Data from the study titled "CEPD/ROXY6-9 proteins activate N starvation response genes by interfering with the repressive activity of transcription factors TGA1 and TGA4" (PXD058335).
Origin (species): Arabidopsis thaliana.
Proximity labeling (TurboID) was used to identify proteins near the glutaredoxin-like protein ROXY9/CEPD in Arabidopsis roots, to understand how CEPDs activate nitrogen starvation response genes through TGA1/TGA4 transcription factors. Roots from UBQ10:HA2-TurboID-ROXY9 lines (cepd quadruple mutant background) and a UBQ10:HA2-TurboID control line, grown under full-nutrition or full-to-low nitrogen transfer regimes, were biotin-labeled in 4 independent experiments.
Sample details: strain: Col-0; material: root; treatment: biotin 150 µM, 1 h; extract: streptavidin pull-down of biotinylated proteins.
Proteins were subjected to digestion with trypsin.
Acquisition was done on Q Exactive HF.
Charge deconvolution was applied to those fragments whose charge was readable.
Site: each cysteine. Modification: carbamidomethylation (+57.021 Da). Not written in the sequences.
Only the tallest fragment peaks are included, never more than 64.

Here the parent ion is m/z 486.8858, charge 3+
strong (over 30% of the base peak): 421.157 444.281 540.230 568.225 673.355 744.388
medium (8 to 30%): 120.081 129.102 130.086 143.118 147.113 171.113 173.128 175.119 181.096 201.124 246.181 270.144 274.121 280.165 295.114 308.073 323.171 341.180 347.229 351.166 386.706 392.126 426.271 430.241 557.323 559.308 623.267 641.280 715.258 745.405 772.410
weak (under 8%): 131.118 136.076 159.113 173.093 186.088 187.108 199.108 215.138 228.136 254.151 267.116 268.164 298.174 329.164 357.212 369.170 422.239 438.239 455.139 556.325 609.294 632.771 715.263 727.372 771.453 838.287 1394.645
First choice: ICM(ox)FM(ox)ANDPTVK (prob. 0.99)
Mods: oxidation on M3 and oxidation on M5
Theoretical neutral mass: 1457.6353 Da
Precursor error: +0.2 ppm
Share of listed intensity explained: 62%
Bond coverage: 10 of 11
Observed mass: 1457.636 Da
Order not shown by the fragments: I1-C2
Peak assignments: {"y4": 444.281, "b4": 568.225, "a4": 540.230, "b3": 421.157, "y6": 673.355, "y7": 744.388, "y1": 147.113, "b2": 274.121, "Imm-F": 120.081, "y5": 559.308, "y1-H2O": 129.102, "y2": 246.181, "internal TV-CO": 173.128, "internal TV": 201.124, "y1-NH3": 130.086, "y4-H2O": 426.271, "internal PT-CO": 171.113, "internal CM(ox)": 308.073, "internal PT-H2O": 181.096, "y3": 347.229, "internal PTV-H2O": 280.165, "b5": 715.263, "internal PT": 199.108, "internal PTV": 298.174, "internal CM(ox)F": 455.139, "internal AN": 186.088}